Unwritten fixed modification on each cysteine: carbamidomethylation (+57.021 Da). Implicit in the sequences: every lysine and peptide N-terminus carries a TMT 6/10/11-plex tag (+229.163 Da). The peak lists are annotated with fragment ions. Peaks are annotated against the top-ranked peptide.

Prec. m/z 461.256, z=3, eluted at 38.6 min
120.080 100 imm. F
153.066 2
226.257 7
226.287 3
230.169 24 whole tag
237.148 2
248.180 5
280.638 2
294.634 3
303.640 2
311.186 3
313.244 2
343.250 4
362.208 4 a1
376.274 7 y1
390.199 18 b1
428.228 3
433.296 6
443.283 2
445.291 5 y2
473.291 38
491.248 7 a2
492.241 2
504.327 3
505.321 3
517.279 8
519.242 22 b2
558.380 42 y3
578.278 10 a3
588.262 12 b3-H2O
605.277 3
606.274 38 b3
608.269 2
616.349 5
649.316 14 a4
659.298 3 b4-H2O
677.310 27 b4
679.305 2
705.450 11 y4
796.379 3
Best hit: CESAFLS[-18.0106]K
Assignment confidence: strong, 90%
Lower-ranked matches: none close
Molecular formula: C56[13C]8H102N12[15N]2O17S; Theoretical neutral mass: 1380.7477 Da; Matched intensity: 75%; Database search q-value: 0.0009; Species: Homo sapiens; Neutral mass: 1380.746 Da

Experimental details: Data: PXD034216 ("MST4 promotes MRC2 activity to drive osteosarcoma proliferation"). Derived from Homo sapiens. Protein digestion was performed with trypsin. The instrument in this experiment was Orbitrap Fusion; ions were fragmented by HCD.